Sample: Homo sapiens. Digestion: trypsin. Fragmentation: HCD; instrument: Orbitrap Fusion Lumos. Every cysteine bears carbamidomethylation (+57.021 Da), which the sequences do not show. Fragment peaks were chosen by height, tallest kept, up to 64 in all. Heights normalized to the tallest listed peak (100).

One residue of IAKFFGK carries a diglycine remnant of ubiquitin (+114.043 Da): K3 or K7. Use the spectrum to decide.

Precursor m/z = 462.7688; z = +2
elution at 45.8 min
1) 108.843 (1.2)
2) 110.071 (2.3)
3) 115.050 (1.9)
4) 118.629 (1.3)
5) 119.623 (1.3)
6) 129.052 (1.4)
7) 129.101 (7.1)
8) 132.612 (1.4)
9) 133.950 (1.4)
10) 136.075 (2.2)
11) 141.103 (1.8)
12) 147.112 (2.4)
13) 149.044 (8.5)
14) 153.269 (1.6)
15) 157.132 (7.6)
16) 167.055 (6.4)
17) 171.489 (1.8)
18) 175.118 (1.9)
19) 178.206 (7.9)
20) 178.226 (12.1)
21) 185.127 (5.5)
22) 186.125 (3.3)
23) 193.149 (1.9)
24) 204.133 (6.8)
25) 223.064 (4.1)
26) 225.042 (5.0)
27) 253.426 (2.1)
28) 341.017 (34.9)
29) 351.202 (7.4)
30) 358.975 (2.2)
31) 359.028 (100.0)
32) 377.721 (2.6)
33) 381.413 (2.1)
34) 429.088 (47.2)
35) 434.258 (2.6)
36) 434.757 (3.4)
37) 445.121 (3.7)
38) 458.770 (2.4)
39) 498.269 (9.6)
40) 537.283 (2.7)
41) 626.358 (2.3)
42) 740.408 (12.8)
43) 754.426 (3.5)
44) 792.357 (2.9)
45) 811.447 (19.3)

What is seen for y2 at 204.133, y3 at 351.202 and y4 at 498.269 fits K3 and does not fit K7. The modification is assigned to K3: IAK[+114.0429]FFGK.

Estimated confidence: high
Identified fragments: 147.112 y1 | 204.133 y2 | 351.202 y3 | 498.269 y4 | 740.408 y5 | 811.447 y6 | 185.127 b2 | 129.101 y1-H2O | 186.125 y2-H2O | 157.132 a2